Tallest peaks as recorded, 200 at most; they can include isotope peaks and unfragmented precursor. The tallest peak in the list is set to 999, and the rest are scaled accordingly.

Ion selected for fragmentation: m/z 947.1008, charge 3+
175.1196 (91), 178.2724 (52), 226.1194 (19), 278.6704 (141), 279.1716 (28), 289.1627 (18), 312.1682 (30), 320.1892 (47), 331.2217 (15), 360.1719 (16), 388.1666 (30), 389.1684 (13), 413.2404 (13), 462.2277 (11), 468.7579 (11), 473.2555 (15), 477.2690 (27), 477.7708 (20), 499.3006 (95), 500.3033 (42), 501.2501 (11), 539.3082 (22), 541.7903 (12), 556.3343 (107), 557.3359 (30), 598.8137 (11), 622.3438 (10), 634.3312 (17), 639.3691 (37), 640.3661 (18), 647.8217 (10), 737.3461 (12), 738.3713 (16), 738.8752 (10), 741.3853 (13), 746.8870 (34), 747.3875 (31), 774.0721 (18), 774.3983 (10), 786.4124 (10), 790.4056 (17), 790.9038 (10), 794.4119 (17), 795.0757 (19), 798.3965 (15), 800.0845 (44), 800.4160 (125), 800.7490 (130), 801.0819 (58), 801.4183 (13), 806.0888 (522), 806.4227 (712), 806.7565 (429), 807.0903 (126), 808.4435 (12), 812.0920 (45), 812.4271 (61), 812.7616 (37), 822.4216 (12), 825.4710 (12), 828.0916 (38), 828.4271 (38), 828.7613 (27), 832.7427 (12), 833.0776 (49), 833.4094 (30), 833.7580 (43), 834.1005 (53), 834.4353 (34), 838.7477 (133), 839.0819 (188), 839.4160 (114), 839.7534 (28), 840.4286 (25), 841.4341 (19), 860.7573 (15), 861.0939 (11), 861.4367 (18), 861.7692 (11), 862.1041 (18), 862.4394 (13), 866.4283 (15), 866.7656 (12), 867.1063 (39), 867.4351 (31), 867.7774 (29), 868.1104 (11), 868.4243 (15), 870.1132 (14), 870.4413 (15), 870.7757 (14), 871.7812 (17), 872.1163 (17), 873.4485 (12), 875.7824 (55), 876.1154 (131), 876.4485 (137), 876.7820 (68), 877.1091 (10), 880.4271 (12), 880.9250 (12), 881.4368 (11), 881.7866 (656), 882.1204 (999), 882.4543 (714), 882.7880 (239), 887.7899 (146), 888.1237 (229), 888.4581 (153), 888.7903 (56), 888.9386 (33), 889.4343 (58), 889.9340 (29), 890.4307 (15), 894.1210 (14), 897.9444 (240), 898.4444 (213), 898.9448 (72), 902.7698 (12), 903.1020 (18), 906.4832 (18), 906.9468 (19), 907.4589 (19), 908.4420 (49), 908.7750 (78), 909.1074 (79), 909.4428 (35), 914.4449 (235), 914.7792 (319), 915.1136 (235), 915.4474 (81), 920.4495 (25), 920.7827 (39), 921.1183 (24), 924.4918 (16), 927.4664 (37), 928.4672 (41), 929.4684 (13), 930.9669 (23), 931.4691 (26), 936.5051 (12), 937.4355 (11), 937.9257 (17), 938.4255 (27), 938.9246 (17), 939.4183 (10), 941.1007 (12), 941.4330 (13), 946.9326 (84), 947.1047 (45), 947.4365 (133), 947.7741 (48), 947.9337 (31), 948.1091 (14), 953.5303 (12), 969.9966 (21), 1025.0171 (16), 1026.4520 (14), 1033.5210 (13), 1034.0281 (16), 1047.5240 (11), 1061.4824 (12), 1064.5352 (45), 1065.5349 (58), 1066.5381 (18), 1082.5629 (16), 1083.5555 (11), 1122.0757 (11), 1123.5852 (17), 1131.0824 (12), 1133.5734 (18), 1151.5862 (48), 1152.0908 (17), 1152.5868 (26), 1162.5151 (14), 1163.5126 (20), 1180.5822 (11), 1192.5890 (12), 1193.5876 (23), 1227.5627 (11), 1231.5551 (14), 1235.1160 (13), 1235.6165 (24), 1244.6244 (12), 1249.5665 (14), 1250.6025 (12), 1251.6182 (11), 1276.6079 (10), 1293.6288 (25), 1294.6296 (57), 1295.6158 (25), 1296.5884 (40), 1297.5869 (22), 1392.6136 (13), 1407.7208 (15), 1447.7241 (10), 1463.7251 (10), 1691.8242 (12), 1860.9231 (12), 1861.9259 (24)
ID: SGT(ph)PPRQGSITSPQANEQSVT(ph)PQRR
Estimated confidence: 0.60
Alternatives: S(ph)GTPPRQGSITSPQANEQSVT(ph)PQRR (confidence 0.35)
The peaks do not settle the modification site.
Fragment matches (first sequence):
y(1): 175.12
y(4) 2+: 278.67
y(4) 2+ isotope: 279.17
y(5)-H3PO4 2+: 320.19
y(2): 331.22
y(5)-H2O 2+: 360.17
y(7)-H3PO4 2+: 413.24
y(7) 2+: 462.23
y(8)-H3PO4 2+: 477.27
y(8)-H3PO4 2+ isotope: 477.77
y(4)-NH3: 539.31
y(9)-H3PO4 2+: 541.79
y(4): 556.33
y(4) isotope: 557.34
y(10)-H3PO4 2+: 598.81
y(11)-H3PO4 2+: 634.33
y(5)-H3PO4: 639.37
y(5)-H3PO4 isotope: 640.37
y(5): 737.35
y(13)-H3PO4 2+: 746.89
y(13)-H3PO4 2+ isotope: 747.39
y(14)-H3PO4 2+: 790.41
y(14)-H3PO4 2+ isotope: 790.90
y(7)-H3PO4: 825.47
y(22) 3+: 838.75
y(22) 3+ isotope: 839.08
y(22) 3+ 2nd isotope: 839.42
y(22) 3+ 3rd isotope: 839.75
p-H3PO4 3+: 914.44
p-H3PO4 3+ isotope: 914.78
p-H3PO4 3+ 2nd isotope: 915.11
p-H3PO4 3+ 3rd isotope: 915.45
p-H2O 3+: 941.10
p-H2O 3+ isotope: 941.43
p 3+: 947.10
p 3+ isotope: 947.44
p 3+ 2nd isotope: 947.77
p 3+ 3rd isotope: 948.11
y(8)-H3PO4: 953.53
b(10): 1061.48
b(12)-H3PO4: 1151.59
b(12)-H3PO4 isotope: 1152.59
b(12)-H2O: 1231.56
b(12): 1249.57
b(15)-H3PO4: 1447.72

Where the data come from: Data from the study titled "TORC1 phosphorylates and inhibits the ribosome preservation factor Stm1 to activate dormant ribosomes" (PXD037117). The study covers Saccharomyces cerevisiae and Homo sapiens. Measurements were performed with Orbitrap Fusion Lumos as the instrument.